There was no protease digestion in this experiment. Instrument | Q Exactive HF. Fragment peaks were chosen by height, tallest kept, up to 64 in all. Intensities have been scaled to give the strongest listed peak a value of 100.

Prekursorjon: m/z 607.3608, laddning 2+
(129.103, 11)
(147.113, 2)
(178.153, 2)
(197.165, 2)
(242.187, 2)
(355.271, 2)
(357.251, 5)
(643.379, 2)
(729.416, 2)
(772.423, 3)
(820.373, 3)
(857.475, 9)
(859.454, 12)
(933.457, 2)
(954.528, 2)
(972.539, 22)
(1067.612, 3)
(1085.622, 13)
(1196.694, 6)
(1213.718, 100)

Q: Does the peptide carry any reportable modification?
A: The answer is no.

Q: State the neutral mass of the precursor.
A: Neutral mass: 1212.707 Da; formula: (m/z − 1.00728) × 2.

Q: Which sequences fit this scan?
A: KLLSESAQPLK (99%)

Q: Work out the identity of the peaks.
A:
ion	m/z
prec	1213.718
y9	972.539
y10	1085.622
y8	859.454
y1-H2O	129.103
b8	857.475
y3	357.251
b10	1067.612
y7	772.423
y6	643.379
b3	355.271
b2	242.187
b9	954.528
y1	147.113
b7	729.416

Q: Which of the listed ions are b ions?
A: b2, b3, b7, b8, b9 and b10.

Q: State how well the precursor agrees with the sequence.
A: Referenced to the computed m/z of 607.3612, the error is -0.6 ppm.

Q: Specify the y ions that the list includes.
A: y1, y3, y6, y7, y8, y9 and y10.